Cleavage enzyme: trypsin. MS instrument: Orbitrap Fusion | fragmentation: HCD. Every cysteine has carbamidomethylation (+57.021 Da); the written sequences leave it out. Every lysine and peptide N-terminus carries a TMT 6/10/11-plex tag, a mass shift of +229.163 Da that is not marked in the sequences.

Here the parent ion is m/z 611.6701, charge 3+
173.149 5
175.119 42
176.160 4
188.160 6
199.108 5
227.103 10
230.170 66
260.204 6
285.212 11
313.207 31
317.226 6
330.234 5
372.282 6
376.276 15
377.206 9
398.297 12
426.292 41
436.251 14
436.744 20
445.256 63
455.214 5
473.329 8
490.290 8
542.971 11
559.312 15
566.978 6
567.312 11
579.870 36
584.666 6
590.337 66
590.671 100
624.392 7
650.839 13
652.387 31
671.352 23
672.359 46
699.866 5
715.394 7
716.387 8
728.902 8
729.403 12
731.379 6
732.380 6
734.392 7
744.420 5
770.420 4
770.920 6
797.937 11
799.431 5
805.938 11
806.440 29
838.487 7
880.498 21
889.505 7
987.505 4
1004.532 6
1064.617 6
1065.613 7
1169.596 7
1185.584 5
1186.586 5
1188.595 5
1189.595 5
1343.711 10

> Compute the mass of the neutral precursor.
1831.988 Da, where the mass equals 3 times (m/z − 1.00728).

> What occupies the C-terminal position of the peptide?
Residue: arginine (R).

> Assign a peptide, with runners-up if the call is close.
M(ox)LPEIDQNKDR
P(correct): 0.99

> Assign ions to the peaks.
175.119 is y1; 230.170 is cleaved tag; 377.206 is b1; 426.292 is b2-CH4SO; 436.251 is y5-H2O(2+); 436.744 is y5-NH3(2+); 445.256 is y5(2+); 455.214 is internal PEID; 490.290 is b2; 559.312 is y7(2+); 590.337 is prec-CH4SO(3+); 590.671 is prec-CH4SO(3+) 13C; 652.387 is b4-CH4SO; 672.359 is y9(2+); 715.394 is internal DQNK; 716.387 is b4; 728.902 is y10(2+); 729.403 is y10(2+) 13C; 744.420 is y4-NH3; 880.498 is b6-CH4SO; 889.505 is y5; 987.505 is y6-NH3; 1004.532 is y6; 1343.711 is y9

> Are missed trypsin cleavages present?
Yes, 1; the enzyme did not cut after K9.

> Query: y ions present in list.
y1, y5, y6, y7, y9 and y10.